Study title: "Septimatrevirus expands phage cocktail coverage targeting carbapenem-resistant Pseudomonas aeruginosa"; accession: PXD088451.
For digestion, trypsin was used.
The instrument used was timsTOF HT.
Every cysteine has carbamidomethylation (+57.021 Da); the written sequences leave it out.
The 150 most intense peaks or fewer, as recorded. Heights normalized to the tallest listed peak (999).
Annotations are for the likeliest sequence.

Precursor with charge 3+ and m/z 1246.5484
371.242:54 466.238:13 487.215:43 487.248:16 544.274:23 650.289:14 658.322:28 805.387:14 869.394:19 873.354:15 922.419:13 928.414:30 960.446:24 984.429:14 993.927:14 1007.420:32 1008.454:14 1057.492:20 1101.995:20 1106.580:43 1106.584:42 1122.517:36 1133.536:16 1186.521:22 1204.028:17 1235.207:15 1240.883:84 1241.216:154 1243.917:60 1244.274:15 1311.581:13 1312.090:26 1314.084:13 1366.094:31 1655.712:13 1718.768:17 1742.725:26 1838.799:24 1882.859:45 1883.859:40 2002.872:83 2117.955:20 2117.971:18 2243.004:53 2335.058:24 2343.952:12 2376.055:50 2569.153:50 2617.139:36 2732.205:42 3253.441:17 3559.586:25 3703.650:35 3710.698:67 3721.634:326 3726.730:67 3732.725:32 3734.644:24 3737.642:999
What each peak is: y4 = 487.248 | y5 = 544.274 | y6 = 658.322 | y7 = 805.387 | y15 = 1742.725 | y16++ = 928.414 | y17 = 2002.872 | y19++ = 1101.995 | y23 = 2617.139 | b9 = 1008.454 | b17 = 1882.859 | y16-NH3 = 1838.799 | b16-NH3 = 1718.768 | precursor-NH3+++ = 1240.883 | precursor = 3737.642 | precursor-NH3+++ M+1 = 1241.216 | b17 M+1 = 1883.859
Rank 1: VNGNTPFDYINQGDSIFLDNSQQYSDFNGPNEK
ID confidence: 0.90
Modified residues: none
Bond coverage: 10 of 32
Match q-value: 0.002
Order taken from the database: V1-Y9, N11-D14, S15-I16, D19-D26, P30-K33